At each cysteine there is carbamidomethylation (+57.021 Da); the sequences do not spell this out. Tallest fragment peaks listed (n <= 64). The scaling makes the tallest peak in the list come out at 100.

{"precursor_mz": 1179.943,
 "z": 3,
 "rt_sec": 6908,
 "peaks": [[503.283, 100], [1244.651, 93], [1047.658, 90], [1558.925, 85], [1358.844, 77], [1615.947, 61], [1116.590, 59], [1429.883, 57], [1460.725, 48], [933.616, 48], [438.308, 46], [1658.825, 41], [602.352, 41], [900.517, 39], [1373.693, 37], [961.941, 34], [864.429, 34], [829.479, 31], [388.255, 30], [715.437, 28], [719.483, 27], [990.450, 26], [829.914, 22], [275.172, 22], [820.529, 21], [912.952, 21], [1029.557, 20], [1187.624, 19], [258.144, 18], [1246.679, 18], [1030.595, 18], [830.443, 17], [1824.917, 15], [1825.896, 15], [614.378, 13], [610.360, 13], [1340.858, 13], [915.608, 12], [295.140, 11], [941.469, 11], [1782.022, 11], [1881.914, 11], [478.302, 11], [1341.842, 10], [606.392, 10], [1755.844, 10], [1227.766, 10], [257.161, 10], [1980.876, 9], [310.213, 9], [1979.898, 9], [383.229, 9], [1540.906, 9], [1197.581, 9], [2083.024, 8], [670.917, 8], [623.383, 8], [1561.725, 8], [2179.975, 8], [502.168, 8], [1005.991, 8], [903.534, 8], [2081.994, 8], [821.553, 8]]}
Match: KPVLPALTINPTIAEGPS(+79.97)PTSEGASEANLVDLQK (99%)
PTMs: phosphorylation on S18
Explained intensity: 88%
Bond coverage: 25 of 33
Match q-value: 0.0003
Protein: Dual specificity mitogen-activated protein kinase kinase 2 (MAP2K2, P36507)
Protein positions: 6-39
Stretches of unproven order: K1-L4, P5-A6, P11-T12, P17-S18, P19-T20, Q33-K34
Fragment matches:
503.283: y4
1244.651: y12
1047.658: b10
1558.925: b15
1358.844: b13
1615.947: b16
1116.590: y10
1429.883: b14
1460.725: y14
933.616: b9
438.308: b4
1658.825: y16
602.352: y5
900.517: y8
1373.693: y13
961.941: y18 2+
864.429: y17-H3PO4 2+
829.479: y7
388.255: y3
715.437: y6
719.483: b7
990.450: y19 2+
829.914: y16 2+
275.172: y2
820.529: b8
912.952: y18-H3PO4 2+
1029.557: y9
1187.624: y11
258.144: y2-NH3
614.378: b12-H2O 2+
610.360: internal PALTIN
915.608: b9-H2O
941.469: y19-H3PO4 2+
1782.022: b18-H3PO4
1881.914: y19-H3PO4
478.302: internal PVLPA
606.392: b6
257.161: y2-H2O
310.213: internal PVL
1979.898: y19
383.229: internal PALT
1540.906: b15-H2O
670.917: b13-H2O 2+
623.383: b12 2+
2179.975: y21
1005.991: y20-H3PO4 2+
2081.994: y21-H3PO4

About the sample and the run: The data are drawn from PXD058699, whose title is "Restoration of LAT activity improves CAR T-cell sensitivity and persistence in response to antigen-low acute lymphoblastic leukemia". Sample origin: Homo sapiens. The sample: strain: Jurkat (CD22BBz CAR clone) co-incubated with NALM6; material: cells; time: 15 min co-incubation; extract: phosphopeptides (TiO2 and Fe-NTA enrichment); fraction: high pH fraction 5. Proteins were cut into peptides with trypsin. MS instrument: Q Exactive HF-X | fragmentation: HCD.